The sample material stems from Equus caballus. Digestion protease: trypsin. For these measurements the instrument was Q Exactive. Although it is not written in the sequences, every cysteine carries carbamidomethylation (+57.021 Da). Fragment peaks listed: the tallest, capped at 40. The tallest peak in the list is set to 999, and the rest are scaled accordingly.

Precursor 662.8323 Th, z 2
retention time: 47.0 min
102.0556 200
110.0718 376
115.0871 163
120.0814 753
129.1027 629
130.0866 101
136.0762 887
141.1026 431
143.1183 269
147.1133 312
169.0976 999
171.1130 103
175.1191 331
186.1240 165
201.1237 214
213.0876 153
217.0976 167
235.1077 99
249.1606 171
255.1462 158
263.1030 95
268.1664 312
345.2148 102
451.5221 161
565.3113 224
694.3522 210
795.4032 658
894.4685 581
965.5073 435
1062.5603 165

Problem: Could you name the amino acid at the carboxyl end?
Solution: Arginine (R)

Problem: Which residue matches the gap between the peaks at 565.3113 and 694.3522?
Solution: The residue mass of glutamate (E) is 129.0426, which matches the gap of 129.0409.

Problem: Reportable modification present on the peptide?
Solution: No, there is none to report.

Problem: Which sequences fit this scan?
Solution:
* FDPAVTEYVQR [very high]

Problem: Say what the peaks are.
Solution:
* 169.0976 = internal PA
* 136.0762 = immonium Y
* 120.0814 = immonium F
* 795.4032 = y6
* 894.4685 = y7
* 965.5073 = y8
* 141.1026 = internal PA-CO
* 175.1191 = y1
* 268.1664 = internal PAV
* 143.1183 = internal AV-CO
* 565.3113 = y4
* 201.1237 = internal VT
* 694.3522 = y5
* 102.0556 = immonium E
* 1062.5603 = y9
* 213.0876 = internal DP
* 171.1130 = internal AV
* 235.1077 = a2
* 263.1030 = b2

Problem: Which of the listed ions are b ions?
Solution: b2.

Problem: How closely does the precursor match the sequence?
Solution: Since the calculated m/z is 662.8302, the error works out to +3.1 ppm.